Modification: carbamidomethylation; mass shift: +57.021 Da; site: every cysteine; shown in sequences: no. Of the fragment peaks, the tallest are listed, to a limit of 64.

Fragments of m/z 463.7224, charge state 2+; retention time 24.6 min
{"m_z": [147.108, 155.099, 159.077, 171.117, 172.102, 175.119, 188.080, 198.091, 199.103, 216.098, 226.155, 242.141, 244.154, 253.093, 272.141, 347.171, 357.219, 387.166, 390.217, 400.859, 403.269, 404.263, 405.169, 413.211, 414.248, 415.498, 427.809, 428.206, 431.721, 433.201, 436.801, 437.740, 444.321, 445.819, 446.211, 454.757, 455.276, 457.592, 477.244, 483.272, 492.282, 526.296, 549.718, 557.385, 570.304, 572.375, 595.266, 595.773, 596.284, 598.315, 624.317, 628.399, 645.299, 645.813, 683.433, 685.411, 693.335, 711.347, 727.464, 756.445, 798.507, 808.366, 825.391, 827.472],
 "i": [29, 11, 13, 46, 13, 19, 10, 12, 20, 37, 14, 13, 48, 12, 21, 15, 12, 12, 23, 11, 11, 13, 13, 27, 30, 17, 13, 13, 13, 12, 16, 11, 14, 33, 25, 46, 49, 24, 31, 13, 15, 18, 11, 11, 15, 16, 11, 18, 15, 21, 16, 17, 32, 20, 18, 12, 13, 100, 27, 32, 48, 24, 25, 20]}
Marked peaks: b2-H2O = 198.091 | b2 = 216.098 | y6-H2O++ = 347.171 | y3 = 390.217 | y4 = 477.244 | y5 = 624.317 | y6-H2O = 693.335 | y6 = 711.347 | y7-NH3 = 808.366 | y7 = 825.391
Likeliest peptide: TNSFSGWK (prob. 0.99)
Modifications: none
Chemical formula: C42H59N11O13
Monoisotopic mass: 925.4294 Da
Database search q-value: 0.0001
Protein match: Pre-mRNA processing factor PRP3 (TGME49_219790, S8EQT4)
Position in protein: 651-658
Organism: Toxoplasma gondii
Precursor neutral mass: 925.430 Da
Residues whose order the peaks leave open: G6-K8

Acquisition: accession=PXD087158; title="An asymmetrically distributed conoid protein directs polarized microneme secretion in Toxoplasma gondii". Sample species: Toxoplasma gondii ME49. Biotinylated proteins enriched on streptavidin magnetic beads, separated by SDS-PAGE, in-gel reduced, alkylated and trypsin-digested; peptides analysed by LC-MS/MS on Orbitrap Astral and Orbitrap Eclipse. Recorded for this sample: extract: streptavidin enrichment of biotinylated proteins, in-gel tryptic digest. Proteins were subjected to digestion with trypsin.